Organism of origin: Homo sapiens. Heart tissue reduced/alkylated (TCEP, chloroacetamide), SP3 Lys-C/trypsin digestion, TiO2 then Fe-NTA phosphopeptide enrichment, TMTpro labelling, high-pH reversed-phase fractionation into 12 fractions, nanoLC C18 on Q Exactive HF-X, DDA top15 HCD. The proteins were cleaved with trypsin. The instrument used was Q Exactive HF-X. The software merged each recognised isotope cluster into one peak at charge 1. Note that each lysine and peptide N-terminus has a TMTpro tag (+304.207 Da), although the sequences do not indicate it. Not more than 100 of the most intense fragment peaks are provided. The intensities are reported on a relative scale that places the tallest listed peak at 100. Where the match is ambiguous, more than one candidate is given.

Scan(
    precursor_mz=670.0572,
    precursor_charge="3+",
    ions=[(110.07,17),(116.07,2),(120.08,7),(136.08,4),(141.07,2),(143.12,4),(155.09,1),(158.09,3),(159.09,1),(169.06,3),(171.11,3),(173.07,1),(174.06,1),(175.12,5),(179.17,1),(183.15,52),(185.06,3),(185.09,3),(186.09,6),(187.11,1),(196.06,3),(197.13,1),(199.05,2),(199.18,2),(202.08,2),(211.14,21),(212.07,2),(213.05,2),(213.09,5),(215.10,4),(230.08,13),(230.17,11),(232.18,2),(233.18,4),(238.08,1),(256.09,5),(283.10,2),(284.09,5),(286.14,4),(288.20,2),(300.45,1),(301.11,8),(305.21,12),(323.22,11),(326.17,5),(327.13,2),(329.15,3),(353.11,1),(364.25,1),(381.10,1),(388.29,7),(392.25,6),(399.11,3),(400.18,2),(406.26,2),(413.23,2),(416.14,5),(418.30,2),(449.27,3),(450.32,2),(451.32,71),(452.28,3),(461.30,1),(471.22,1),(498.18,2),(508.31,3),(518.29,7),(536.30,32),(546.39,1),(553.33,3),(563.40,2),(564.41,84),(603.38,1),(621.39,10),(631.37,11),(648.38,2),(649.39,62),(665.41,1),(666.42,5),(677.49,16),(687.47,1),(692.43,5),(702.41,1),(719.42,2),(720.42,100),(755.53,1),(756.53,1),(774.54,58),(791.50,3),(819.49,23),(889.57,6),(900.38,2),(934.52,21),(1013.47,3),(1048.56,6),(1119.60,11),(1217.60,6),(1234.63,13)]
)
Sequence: SGSLAVDNADPILK
Est. probability: 99%
Modified residues: only the fixed ones | Chemical formula: C76[13C]14H152N18[15N]4O28 | Calculated mass: 2007.1498 Da | Intensity explained: 82% | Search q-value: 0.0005 | Source protein: Glycogen debranching enzyme (AGL, P35573) | Position in protein: 876-889 | Order not fixed by the main ion series: none
Peaks accounted for: {"143.12": "AV-CO internal", "158.09": "NA-CO internal", "171.11": "AV internal", "183.15": "PI-CO internal", "185.09": "DP-CO internal", "186.09": "NA internal", "187.11": "VD-CO internal", "202.08": "DN-CO internal", "211.14": "PI internal", "213.09": "DP internal", "215.10": "VD internal", "230.08": "DN internal", "286.14": "AVD internal", "301.11": "DNA internal", "305.21": "tag ion", "326.17": "DPI internal", "329.15": "VDN internal", "364.25": "a(1)", "392.25": "b(1)", "400.18": "AVDN internal", "416.14": "DNAD internal", "449.27": "b(2)", "451.32": "y(1)", "508.31": "a(3)", "518.29": "b(3)-H2O", "536.30": "b(3)", "546.39": "y(2)-H2O", "564.41": "y(2)", "621.39": "a(4)", "631.37": "b(4)-H2O", "649.39": "b(4)", "677.49": "y(3)", "692.43": "a(5)", "702.41": "b(5)-H2O", "720.42": "b(5)", "756.53": "y(4)-H2O", "774.54": "y(4)", "791.50": "a(6)", "819.49": "b(6)", "889.57": "y(5)", "934.52": "b(7)", "1048.56": "b(8)", "1119.60": "b(9)", "1217.60": "b(10)-NH3", "1234.63": "b(10)"}